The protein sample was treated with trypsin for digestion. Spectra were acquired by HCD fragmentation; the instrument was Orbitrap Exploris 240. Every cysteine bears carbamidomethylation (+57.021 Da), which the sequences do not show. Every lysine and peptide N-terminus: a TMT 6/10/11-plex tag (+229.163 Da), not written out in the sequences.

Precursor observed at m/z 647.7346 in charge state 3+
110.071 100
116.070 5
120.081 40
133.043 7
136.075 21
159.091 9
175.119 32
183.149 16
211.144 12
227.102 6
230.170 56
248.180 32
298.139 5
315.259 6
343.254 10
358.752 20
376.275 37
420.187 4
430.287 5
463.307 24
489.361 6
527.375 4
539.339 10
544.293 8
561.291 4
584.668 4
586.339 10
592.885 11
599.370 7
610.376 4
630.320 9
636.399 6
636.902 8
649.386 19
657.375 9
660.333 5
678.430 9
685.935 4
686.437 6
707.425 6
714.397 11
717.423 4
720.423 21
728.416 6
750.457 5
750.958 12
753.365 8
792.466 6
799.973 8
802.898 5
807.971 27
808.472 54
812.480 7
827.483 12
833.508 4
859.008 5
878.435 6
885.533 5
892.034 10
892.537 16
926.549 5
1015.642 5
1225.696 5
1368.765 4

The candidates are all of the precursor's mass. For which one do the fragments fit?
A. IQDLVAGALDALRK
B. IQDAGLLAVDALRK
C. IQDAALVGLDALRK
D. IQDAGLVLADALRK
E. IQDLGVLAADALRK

Selected: D, IQDAGLVLADALRK. Match counts for b and y ions: 9 for A, 10 for B, 9 for C, 12 for D and 7 for E.

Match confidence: 0.99
Peak annotations:
ion	m/z
y1	376.275
y4++	358.752
y7	1015.642
y11++	678.430
y13++	799.973
b1	343.254
b3	586.339
b4	657.375
b5	714.397
b6	827.483
b7	926.549
b10	1225.696
y6-NH3	885.533
a1	315.259
whole tag	230.170